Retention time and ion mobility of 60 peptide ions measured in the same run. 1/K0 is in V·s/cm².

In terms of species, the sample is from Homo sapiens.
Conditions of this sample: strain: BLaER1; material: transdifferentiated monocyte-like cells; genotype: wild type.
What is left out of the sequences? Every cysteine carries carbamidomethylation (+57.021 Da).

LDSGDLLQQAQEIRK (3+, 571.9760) RT 58.3 min; 1/K0 = 0.831
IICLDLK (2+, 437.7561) RT 51.0 min; 1/K0 = 0.800
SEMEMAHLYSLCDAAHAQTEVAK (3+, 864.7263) RT 59.9 min; 1/K0 = 1.063
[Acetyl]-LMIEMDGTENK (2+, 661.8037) RT 67.9 min; 1/K0 = 0.931
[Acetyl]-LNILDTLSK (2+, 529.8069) RT 84.1 min; 1/K0 = 0.837
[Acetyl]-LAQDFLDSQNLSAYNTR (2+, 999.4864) RT 76.8 min; 1/K0 = 1.152
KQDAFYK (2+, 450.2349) RT 7.2 min; 1/K0 = 0.798
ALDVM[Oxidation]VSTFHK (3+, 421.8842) RT 36.6 min; 1/K0 = 0.774
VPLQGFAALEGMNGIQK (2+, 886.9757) RT 77.6 min; 1/K0 = 1.116
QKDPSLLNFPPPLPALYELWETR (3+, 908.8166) RT 95.1 min; 1/K0 = 0.960
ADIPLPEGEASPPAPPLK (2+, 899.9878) RT 66.4 min; 1/K0 = 1.120
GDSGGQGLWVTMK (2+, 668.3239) RT 53.2 min; 1/K0 = 0.955
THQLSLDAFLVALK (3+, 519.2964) RT 84.9 min; 1/K0 = 0.814
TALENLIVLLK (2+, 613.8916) RT 88.8 min; 1/K0 = 0.958
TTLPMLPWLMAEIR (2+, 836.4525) RT 94.1 min; 1/K0 = 1.055
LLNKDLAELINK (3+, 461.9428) RT 61.7 min; 1/K0 = 0.753
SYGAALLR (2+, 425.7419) RT 36.4 min; 1/K0 = 0.773
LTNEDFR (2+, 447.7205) RT 14.2 min; 1/K0 = 0.776
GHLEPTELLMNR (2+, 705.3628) RT 50.8 min; 1/K0 = 0.990
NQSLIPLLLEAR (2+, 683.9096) RT 84.1 min; 1/K0 = 0.975
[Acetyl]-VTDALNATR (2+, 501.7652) RT 32.2 min; 1/K0 = 0.846
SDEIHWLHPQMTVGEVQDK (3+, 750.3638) RT 59.3 min; 1/K0 = 0.913
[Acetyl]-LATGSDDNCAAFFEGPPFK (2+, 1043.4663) RT 82.4 min; 1/K0 = 1.159
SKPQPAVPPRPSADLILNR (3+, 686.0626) RT 45.0 min; 1/K0 = 0.870
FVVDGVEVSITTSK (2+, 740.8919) RT 72.3 min; 1/K0 = 0.999
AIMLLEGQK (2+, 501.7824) RT 44.6 min; 1/K0 = 0.848
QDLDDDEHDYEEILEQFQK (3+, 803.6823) RT 83.6 min; 1/K0 = 0.913
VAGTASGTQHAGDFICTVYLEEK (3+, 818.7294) RT 63.8 min; 1/K0 = 0.950
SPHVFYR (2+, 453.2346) RT 12.2 min; 1/K0 = 0.813
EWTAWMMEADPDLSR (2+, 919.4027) RT 83.2 min; 1/K0 = 1.118
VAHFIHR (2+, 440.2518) RT 6.5 min; 1/K0 = 0.788
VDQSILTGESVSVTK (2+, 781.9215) RT 50.9 min; 1/K0 = 1.037
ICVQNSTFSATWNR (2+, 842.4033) RT 55.3 min; 1/K0 = 1.065
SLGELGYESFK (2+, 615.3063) RT 55.5 min; 1/K0 = 0.934
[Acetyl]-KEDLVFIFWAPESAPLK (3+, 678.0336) RT 91.0 min; 1/K0 = 0.931
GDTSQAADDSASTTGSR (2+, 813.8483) RT 6.9 min; 1/K0 = 1.003
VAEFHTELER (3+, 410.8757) RT 24.6 min; 1/K0 = 0.729
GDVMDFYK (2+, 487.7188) RT 48.0 min; 1/K0 = 0.828
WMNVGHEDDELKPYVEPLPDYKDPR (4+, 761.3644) RT 66.6 min; 1/K0 = 0.980
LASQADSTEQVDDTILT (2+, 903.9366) RT 60.3 min; 1/K0 = 1.102
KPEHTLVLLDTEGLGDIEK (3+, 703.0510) RT 66.4 min; 1/K0 = 0.927
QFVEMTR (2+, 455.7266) RT 23.5 min; 1/K0 = 0.809
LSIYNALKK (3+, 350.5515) RT 36.0 min; 1/K0 = 0.697
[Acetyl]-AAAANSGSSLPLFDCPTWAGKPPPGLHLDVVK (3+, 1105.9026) RT 85.6 min; 1/K0 = 1.126
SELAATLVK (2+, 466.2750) RT 37.9 min; 1/K0 = 0.831
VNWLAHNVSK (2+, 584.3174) RT 25.9 min; 1/K0 = 0.922
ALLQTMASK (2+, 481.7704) RT 28.9 min; 1/K0 = 0.829
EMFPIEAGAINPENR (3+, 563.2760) RT 69.5 min; 1/K0 = 0.894
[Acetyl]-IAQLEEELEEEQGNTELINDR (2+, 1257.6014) RT 86.3 min; 1/K0 = 1.286
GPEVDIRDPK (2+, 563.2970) RT 17.0 min; 1/K0 = 0.895
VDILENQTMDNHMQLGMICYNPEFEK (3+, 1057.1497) RT 81.1 min; 1/K0 = 1.042
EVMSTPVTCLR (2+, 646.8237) RT 43.6 min; 1/K0 = 0.935
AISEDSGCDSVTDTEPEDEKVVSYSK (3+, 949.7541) RT 41.6 min; 1/K0 = 0.925
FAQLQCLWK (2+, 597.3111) RT 68.1 min; 1/K0 = 0.916
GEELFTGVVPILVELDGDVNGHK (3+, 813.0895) RT 92.2 min; 1/K0 = 0.933
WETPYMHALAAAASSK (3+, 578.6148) RT 65.2 min; 1/K0 = 0.813
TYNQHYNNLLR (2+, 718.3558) RT 24.4 min; 1/K0 = 0.982
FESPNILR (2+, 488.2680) RT 43.8 min; 1/K0 = 0.830
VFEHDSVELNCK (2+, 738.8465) RT 26.6 min; 1/K0 = 1.001
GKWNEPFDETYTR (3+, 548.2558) RT 43.2 min; 1/K0 = 0.786